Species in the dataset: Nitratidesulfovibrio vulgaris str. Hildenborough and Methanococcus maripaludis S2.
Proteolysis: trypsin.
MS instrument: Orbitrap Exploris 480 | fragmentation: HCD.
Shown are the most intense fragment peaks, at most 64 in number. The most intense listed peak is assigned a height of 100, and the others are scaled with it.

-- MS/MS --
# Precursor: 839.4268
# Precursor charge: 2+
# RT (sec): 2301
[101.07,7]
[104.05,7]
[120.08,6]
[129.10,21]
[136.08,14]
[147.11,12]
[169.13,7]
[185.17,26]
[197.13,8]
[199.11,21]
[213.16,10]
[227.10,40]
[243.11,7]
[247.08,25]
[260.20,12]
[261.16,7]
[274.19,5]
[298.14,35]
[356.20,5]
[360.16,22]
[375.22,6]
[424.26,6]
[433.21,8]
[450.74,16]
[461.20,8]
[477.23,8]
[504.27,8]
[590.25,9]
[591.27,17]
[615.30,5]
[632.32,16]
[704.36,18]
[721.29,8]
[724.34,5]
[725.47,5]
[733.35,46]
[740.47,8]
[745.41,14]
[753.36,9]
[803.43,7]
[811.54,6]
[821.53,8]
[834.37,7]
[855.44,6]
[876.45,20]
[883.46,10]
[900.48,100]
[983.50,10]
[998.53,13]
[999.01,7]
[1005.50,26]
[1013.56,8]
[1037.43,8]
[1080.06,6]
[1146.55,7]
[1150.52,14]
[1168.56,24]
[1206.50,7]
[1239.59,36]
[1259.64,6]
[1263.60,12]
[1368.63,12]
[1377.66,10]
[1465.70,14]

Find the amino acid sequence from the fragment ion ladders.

The precursor ion (m/z 839.4268, charge 2+) has a neutral mass of 1676.839 Da.

The y series goes from the C-terminus, and its starting value is water plus a proton (19.018):
y1 147.11: +128.09 = K
y2 260.20: +113.09 = L/I
y3 375.22: +115.02 = D
y4 504.27: +129.05 = E
y5 632.32: +128.05 = Q
y6 745.41: +113.09 = L/I
y7 876.45: +131.04 = M
y8 1005.50: +129.05 = E
y9 1168.56: +163.06 = Y
y10 1239.59: +71.03 = A
y11 1368.63: +129.04 = E
y12 1465.70: +97.07 = P
Step from the final y ion to the whole peptide (MH+): 212.15 = perhaps L/I + V (order unknown)

What the steps support is <gap 212.15>PEAYEMLQEDLK; they leave the rest open. L = Leu or Ile.

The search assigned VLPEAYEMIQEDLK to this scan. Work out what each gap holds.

VL accounts for the 212.15 gap (calc. 212.152).
Its calculated mass is 1676.833 Da, and the precursor gives 1676.839.

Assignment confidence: very high
Peaks accounted for: 147.11 y1; 260.20 y2; 375.22 y3; 504.27 y4; 632.32 y5; 745.41 y6; 876.45 y7; 1005.50 y8; 1168.56 y9; 1239.59 y10; 1368.63 y11; 1465.70 y12; 733.35 y12++; 213.16 b2; 129.10 y1-H2O; 615.30 y5-NH3; 724.34 y12-H2O++; 185.17 a2; 298.14 int PEA; 461.20 int PEAY; 590.25 int PEAYE; 721.29 int PEAYEM; 101.07 imm. Q; 104.05 imm. M; 136.08 imm. Y
Further peaks fit a co-eluting peptide: MDLYGDGREIINQLPVINSENK [z=3] - 247.08 b2; 261.16 y2; 360.16 b3; 591.27 y5; 704.36 y6; 900.48 y8; 1013.56 y9; 1037.43 b9; 1150.52 b10; 1263.60 b11; 1377.66 b12